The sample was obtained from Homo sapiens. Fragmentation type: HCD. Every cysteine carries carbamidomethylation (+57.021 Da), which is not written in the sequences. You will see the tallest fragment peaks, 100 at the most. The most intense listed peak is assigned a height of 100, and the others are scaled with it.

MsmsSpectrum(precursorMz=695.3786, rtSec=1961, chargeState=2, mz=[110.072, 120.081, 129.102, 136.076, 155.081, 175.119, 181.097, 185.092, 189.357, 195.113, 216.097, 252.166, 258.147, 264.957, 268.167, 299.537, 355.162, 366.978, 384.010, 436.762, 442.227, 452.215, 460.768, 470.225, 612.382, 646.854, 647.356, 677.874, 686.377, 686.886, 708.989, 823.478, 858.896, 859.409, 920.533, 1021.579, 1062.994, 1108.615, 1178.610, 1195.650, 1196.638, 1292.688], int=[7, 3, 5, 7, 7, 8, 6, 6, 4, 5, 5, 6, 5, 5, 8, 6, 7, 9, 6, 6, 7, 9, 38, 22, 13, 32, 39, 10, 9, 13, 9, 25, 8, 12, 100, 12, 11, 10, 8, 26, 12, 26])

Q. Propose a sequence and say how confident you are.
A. PPSSTPPNPLLNR
Est. probability: 99%

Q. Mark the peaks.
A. 175.12 is y1 | 185.09 is internal-PS | 195.11 is b2 | 442.23 is a5 | 452.22 is b5-18 | 460.77 is y8^2+ | 470.23 is b5 | 612.38 is y5 | 646.85 is y12^2+ | 647.36 is y12^2+ isotope | 686.38 is prec-18^2+ | 823.48 is y7 | 920.53 is y8 | 1021.58 is y9 | 1108.62 is y10 | 1178.61 is y11-17 | 1195.65 is y11 | 1292.69 is y12

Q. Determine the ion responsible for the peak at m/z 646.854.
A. m/z 646.854, ion y12^2+, the last 12 residues (PSSTPPNPLLNR), charge 2+.

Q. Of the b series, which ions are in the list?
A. b2 and b5.